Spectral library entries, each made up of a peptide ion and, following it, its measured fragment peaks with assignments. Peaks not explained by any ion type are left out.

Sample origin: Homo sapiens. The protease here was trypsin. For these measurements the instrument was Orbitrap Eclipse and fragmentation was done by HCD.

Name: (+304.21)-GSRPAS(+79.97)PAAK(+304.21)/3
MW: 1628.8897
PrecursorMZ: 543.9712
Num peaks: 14
303.188 11 b3²⁺
305.214 5 tag ion
387.232 13 b5²⁺
421.743 100 b6-H3PO4²⁺
451.319 12 y1
505.788 3 b8-H3PO4²⁺
511.311 60 p-H3PO4³⁺
522.356 15 y2
588.342 12 b3-NH3
593.393 6 y3
685.399 11 b4-NH3
690.446 35 y4
759.467 4 y5-H3PO4
842.479 6 b6-H3PO4
Assignment confidence: 0.99

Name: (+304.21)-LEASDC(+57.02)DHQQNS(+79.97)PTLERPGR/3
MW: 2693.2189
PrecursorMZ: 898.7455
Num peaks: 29
110.071 52 H immonium
175.118 26 y1
266.124 18 int. HQ
305.214 11 tag ion
311.182 12 y3-H2O
312.166 18 y3-NH3
329.192 94 y3
390.303 17 a1
418.298 34 b1
463.263 30 y8²⁺
468.266 13 y4-NH3
485.293 22 y4
547.340 31 b2
616.781 20 b8²⁺
618.377 20 b3
680.808 28 b9²⁺
744.838 12 b10²⁺
751.383 56 y13-H3PO4²⁺
751.883 100 y13-H3PO4²⁺ iso1
820.436 42 b5
836.369 13 b12-H3PO4²⁺
836.870 19 b12-H3PO4²⁺ iso1
888.910 21 y15-H3PO4²⁺
908.494 27 y8-NH3
925.518 34 y8
994.539 11 y9-H3PO4
1095.491 78 b7
1204.549 15 a8
1232.550 12 b8
Assignment confidence: 0.99